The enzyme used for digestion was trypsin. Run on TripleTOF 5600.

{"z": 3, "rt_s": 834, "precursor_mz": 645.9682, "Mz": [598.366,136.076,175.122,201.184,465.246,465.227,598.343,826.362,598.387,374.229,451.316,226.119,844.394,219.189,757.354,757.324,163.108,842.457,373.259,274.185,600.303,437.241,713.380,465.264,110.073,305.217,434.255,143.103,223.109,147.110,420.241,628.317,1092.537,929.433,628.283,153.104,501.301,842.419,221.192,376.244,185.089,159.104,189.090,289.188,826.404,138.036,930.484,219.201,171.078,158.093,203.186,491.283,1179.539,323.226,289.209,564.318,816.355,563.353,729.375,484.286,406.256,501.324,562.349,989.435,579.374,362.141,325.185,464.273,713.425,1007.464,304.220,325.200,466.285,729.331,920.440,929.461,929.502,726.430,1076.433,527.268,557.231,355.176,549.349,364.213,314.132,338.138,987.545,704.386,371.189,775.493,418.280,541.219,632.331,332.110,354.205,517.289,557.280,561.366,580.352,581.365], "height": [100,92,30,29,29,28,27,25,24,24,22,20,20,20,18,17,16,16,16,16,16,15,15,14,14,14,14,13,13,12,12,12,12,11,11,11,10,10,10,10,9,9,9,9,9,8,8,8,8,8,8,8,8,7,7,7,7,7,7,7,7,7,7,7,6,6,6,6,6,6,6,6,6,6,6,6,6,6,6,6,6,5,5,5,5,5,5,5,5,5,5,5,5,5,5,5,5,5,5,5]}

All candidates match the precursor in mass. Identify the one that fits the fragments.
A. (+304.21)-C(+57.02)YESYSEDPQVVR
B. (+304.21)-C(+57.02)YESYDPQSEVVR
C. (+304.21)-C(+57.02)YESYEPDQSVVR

The answer is A, (+304.21)-C(+57.02)YESYSEDPQVVR. Matches (b and y ions) = 13 for A, 10 for B and 10 for C.

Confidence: firm
Peak identities: immonium Y 136.076; y1-NH3+ 158.093; y1+ 175.122; y2+ 274.185; intact tag 305.217; internal SED 332.110; internal SYS 338.138; y3+ 373.259; a1+ 437.241; b1+ 465.246; y4-NH3+ 484.286; y4+ 501.324; y5+ 598.366; a2+ 600.303; b2+ 628.317; y6+ 713.380; b3+ 757.354; b4-H2O+ 826.362; y7+ 842.457; b4+ 844.394; y8+ 929.461; b5-H2O+ 989.435; b5+ 1007.464; y9+ 1092.537